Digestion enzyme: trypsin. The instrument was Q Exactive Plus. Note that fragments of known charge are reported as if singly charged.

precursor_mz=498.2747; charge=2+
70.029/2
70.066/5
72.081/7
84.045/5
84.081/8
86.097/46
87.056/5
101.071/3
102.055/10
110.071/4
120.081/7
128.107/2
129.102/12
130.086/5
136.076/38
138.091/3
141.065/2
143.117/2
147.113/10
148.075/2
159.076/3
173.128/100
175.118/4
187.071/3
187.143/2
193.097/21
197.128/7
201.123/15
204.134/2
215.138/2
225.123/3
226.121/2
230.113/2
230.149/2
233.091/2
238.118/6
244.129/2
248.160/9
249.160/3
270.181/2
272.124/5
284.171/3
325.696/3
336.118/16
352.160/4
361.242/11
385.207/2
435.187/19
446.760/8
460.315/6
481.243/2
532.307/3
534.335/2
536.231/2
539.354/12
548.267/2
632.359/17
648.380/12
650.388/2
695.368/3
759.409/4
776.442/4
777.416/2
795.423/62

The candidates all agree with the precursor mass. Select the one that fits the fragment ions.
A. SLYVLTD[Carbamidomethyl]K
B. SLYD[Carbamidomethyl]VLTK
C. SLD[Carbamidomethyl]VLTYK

B, SLYD[Carbamidomethyl]VLTK. Tally of matched b and y ions: 4 for A, 8 for B and 3 for C.

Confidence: 90%
Explained peaks: 72.081 = Imm-V, 84.081 = Imm-K-NH3, 86.097 = Imm-L/I, 129.102 = y1-H2O, 130.086 = y1-NH3, 136.076 = Imm-Y, 147.113 = y1, 173.128 = a2, 187.143 = int. LT-CO, 197.128 = int. LT-H2O, 201.123 = b2, 215.138 = int. LT, 230.149 = y2-H2O, 244.129 = int. D[Carbamidomethyl]V-CO, 248.160 = y2, 272.124 = int. D[Carbamidomethyl]V, 336.118 = int. YD[Carbamidomethyl], 361.242 = y3, 385.207 = int. D[Carbamidomethyl]VL, 435.187 = int. YD[Carbamidomethyl]V, 460.315 = y4, 536.231 = b4, 548.267 = int. LYD[Carbamidomethyl]V, 632.359 = y5, 777.416 = y6-H2O, 795.423 = y6